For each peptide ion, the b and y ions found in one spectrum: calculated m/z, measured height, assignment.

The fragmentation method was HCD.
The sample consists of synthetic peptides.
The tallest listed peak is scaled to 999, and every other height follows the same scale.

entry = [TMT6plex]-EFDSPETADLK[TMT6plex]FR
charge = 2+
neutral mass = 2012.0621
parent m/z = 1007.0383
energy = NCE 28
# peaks
175.119 ... 102 = y1 / 322.187 ... 41 = y2 / 359.213 ... 326 = b1 / 506.281 ... 102 = b2
540.324 ... 20 = y7^2+ / 621.308 ... 999 = b3 / 653.372 ... 61 = y9^2+ / 679.445 ... 41 = y3
696.888 ... 296 = y10^2+ / 708.340 ... 245 = b4 / 754.401 ... 10 = y11^2+ / 792.529 ... 662 = y4
805.393 ... 10 = b5 / 827.936 ... 82 = y12^2+ / 846.448 ... 51 = b11^2+ / 907.556 ... 61 = y5
919.982 ... 41 = b12^2+ / 934.436 ... 82 = b6 / 978.593 ... 61 = y6 / 1035.483 ... 31 = b7
1079.641 ... 133 = y7 / 1106.520 ... 20 = b8 / 1208.684 ... 31 = y8 / 1221.547 ... 336 = b9
1305.736 ... 316 = y9 / 1334.631 ... 31 = b10 / 1392.768 ... 703 = y10 / 1507.795 ... 102 = y11
1654.864 ... 133 = y12 / 1691.889 ... 20 = b11 / 1838.958 ... 71 = b12

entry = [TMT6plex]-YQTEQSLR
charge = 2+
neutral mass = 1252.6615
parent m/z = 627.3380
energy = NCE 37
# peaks
175.119 ... 999 = y1 / 288.203 ... 90 = y2 / 375.235 ... 70 = y3 / 393.234 ... 310 = b1
503.294 ... 400 = y4 / 521.292 ... 310 = b2 / 622.340 ... 210 = b3 / 632.336 ... 100 = y5
733.384 ... 210 = y6 / 751.382 ... 589 = b4 / 861.442 ... 390 = y7 / 879.441 ... 370 = b5
966.473 ... 500 = b6

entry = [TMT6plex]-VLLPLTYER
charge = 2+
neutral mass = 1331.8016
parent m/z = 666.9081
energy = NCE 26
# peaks
175.119 ... 859 = y1 / 304.162 ... 30 = y2 / 329.239 ... 929 = b1 / 389.708 ... 10 = y6^2+
442.323 ... 569 = b2 / 467.225 ... 30 = y3 / 555.407 ... 999 = b3 / 568.273 ... 40 = y4
681.357 ... 20 = y5 / 765.544 ... 160 = b5 / 778.409 ... 589 = y6 / 866.591 ... 170 = b6
891.493 ... 230 = y7 / 1004.578 ... 549 = y8 / 1158.697 ... 280 = b8

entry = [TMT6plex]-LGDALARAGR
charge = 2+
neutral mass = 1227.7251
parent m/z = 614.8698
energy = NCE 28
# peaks
175.119 ... 450 = y1 / 232.140 ... 40 = y2 / 303.178 ... 90 = y3 / 343.254 ... 200 = b1
357.722 ... 150 = y7^2+ / 400.276 ... 80 = b2 / 463.785 ... 150 = b7^2+ / 499.303 ... 40 = b8^2+
515.303 ... 999 = b3 / 527.814 ... 210 = b9^2+ / 530.316 ... 50 = y5 / 586.340 ... 200 = b4
699.424 ... 210 = b5 / 714.437 ... 430 = y7 / 770.461 ... 150 = b6 / 886.485 ... 170 = y9
926.562 ... 40 = b7

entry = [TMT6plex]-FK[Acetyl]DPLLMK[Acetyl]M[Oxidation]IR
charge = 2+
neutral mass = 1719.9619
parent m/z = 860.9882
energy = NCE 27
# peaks
175.119 ... 60 = y1 / 288.203 ... 10 = y2 / 377.239 ... 110 = b1 / 547.344 ... 100 = b2
605.344 ... 10 = y4 / 643.873 ... 30 = b8^2+ / 662.371 ... 999 = b3 / 717.390 ... 20 = b9^2+
736.384 ... 20 = y5 / 849.469 ... 20 = y6 / 872.508 ... 40 = b5 / 985.592 ... 50 = b6
1059.605 ... 440 = y8 / 1116.632 ... 30 = b7 / 1174.632 ... 40 = y9 / 1286.738 ... 20 = b8
1344.738 ... 30 = y10 / 1433.773 ... 10 = b9 / 1546.857 ... 10 = b10

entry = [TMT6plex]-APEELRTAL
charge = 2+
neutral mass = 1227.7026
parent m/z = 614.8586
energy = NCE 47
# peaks
132.102 ... 110 = y1 / 203.139 ... 110 = y2 / 301.207 ... 999 = b1 / 304.187 ... 30 = y3
398.260 ... 70 = b2 / 460.288 ... 330 = y4 / 463.269 ... 80 = b6^2+ / 513.793 ... 10 = b7^2+
527.303 ... 500 = b3 / 549.311 ... 20 = b8^2+ / 573.372 ... 380 = y5 / 656.345 ... 759 = b4
702.414 ... 140 = y6 / 769.429 ... 150 = b5 / 831.457 ... 50 = y7 / 928.510 ... 200 = y8
1026.578 ... 10 = b7

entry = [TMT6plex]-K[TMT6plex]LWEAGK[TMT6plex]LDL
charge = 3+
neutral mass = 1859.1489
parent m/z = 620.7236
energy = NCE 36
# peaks
247.129 ... 30 = y2 / 294.218 ... 394 = b1^2+ / 350.760 ... 545 = b2^2+ / 443.799 ... 575 = b3^2+
508.321 ... 999 = b4^2+ / 543.839 ... 273 = b5^2+ / 572.350 ... 91 = b6^2+ / 587.428 ... 121 = b1
700.512 ... 91 = b2 / 717.471 ... 30 = y4 / 750.979 ... 91 = b7^2+ / 774.492 ... 242 = y5
845.529 ... 363 = y6 / 974.572 ... 182 = y7 / 1015.634 ... 61 = b4 / 1160.651 ... 151 = y8
1273.735 ... 61 = y9

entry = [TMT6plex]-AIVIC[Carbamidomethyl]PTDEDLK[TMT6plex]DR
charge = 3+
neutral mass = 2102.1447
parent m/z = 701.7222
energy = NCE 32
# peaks
175.119 ... 679 = y1 / 290.146 ... 30 = y2 / 301.207 ... 290 = b1 / 324.206 ... 30 = y3^2+
380.748 ... 869 = y4^2+ / 414.291 ... 340 = b2 / 438.261 ... 220 = y5^2+ / 502.782 ... 999 = y6^2+
513.360 ... 549 = b3 / 560.296 ... 50 = y7^2+ / 610.820 ... 20 = y8^2+ / 626.444 ... 579 = b4
647.404 ... 30 = y3 / 659.346 ... 260 = y9^2+ / 739.361 ... 270 = y10^2+ / 760.488 ... 80 = y4
786.474 ... 400 = b5 / 795.903 ... 240 = y11^2+ / 845.438 ... 310 = y12^2+ / 875.515 ... 40 = y5
901.980 ... 260 = y13^2+ / 907.510 ... 40 = b12^2+ / 965.024 ... 849 = b13^2+ / 1004.557 ... 60 = y6
1099.602 ... 260 = b8 / 1119.584 ... 60 = y7 / 1220.632 ... 50 = y8 / 1228.645 ... 50 = b9
1317.685 ... 270 = y9 / 1343.671 ... 170 = b10 / 1477.715 ... 100 = y10 / 1590.799 ... 60 = y11
1689.868 ... 20 = y12

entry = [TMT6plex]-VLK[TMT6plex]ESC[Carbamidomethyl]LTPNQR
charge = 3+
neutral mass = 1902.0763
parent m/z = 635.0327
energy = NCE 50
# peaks
175.119 ... 979 = y1 / 303.178 ... 210 = y2 / 329.239 ... 999 = b1 / 400.294 ... 240 = b3^2+
417.220 ... 90 = y3 / 442.323 ... 450 = b2 / 464.815 ... 340 = b4^2+ / 508.331 ... 310 = b5^2+
514.273 ... 549 = y4 / 588.347 ... 240 = b6^2+ / 615.321 ... 110 = y5 / 644.889 ... 30 = b7^2+
728.405 ... 100 = y6 / 731.388 ... 10 = y10^2+ / 799.581 ... 30 = b3 / 888.436 ... 60 = y7
975.468 ... 150 = y8 / 1015.655 ... 20 = b5

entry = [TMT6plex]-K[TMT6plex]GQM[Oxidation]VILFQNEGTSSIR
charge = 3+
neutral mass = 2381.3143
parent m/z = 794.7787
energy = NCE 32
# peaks
175.119 ... 829 = y1 / 288.203 ... 113 = y2 / 294.218 ... 75 = b1^2+ / 322.728 ... 132 = b2^2+
375.235 ... 75 = y3 / 386.758 ... 999 = b3^2+ / 460.275 ... 716 = b4^2+ / 462.267 ... 151 = y4
509.810 ... 641 = b5^2+ / 563.315 ... 94 = y5 / 566.352 ... 452 = b6^2+ / 587.428 ... 189 = b1
620.336 ... 754 = y6 / 622.894 ... 320 = b7^2+ / 644.450 ... 38 = b2 / 696.428 ... 94 = b8^2+
749.379 ... 245 = y7 / 772.508 ... 170 = b3 / 817.479 ... 38 = b10^2+ / 863.422 ... 565 = y8
919.544 ... 38 = b4 / 991.480 ... 452 = y9 / 1018.612 ... 75 = b5 / 1138.549 ... 773 = y10
1251.633 ... 622 = y11 / 1364.717 ... 283 = y12 / 1463.785 ... 113 = y13